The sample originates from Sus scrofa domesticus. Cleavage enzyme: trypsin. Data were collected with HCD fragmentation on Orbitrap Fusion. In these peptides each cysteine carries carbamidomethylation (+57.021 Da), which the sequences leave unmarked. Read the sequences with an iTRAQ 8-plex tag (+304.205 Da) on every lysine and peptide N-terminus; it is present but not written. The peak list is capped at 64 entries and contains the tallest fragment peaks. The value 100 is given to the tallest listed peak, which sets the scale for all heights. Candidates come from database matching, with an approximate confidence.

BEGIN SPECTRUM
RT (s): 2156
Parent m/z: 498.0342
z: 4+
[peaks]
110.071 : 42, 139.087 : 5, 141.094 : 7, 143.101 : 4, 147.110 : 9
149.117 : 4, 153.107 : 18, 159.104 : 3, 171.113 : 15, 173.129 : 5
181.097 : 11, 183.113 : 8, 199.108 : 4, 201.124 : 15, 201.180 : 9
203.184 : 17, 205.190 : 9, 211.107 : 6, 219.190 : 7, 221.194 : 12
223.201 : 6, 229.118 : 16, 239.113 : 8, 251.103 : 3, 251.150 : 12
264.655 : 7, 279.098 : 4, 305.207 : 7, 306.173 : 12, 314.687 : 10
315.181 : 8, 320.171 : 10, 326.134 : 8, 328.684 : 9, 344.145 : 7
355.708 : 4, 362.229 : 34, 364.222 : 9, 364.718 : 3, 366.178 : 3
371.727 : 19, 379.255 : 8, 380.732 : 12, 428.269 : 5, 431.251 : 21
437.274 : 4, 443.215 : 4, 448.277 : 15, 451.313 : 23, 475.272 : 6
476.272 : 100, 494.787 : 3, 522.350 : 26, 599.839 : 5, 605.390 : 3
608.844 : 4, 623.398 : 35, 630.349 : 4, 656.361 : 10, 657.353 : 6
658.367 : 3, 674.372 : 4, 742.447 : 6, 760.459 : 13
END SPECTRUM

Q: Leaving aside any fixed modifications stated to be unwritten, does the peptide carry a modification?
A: The answer is no.

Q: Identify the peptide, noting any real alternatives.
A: GNPTVEVDLHTAK - secure

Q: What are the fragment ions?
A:
476.27  b2
110.07  immonium H
623.40  y3
362.23  b1
522.35  y2
451.31  y1
371.73  y4-H2O²⁺
229.12  int. VE
448.28  a2
171.11  int. PT-CO
201.12  int. TV
760.46  y4
380.73  y4²⁺
251.15  int. LH
181.10  int. PT-H2O
656.36  b4-H2O
183.11  int. TV-H2O
326.13  int. EVD-H2O
239.11  int. HT
344.15  int. EVD
742.45  y4-H2O
211.11  int. VE-H2O
657.35  b4-NH3
428.27  y5-H2O²⁺
173.13  int. TV-CO
599.84  y8-H2O²⁺
674.37  b4
199.11  int. PT
437.27  y5²⁺
608.84  y8²⁺
658.37  y9²⁺
494.79  y6²⁺
605.39  y3-H2O

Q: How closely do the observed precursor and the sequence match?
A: Computed m/z 498.0361, giving -3.8 ppm error.

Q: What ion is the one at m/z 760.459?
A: The ion y4 gives the peak at m/z 760.459; it corresponds to the last 4 residues (HTAK), charge 1+.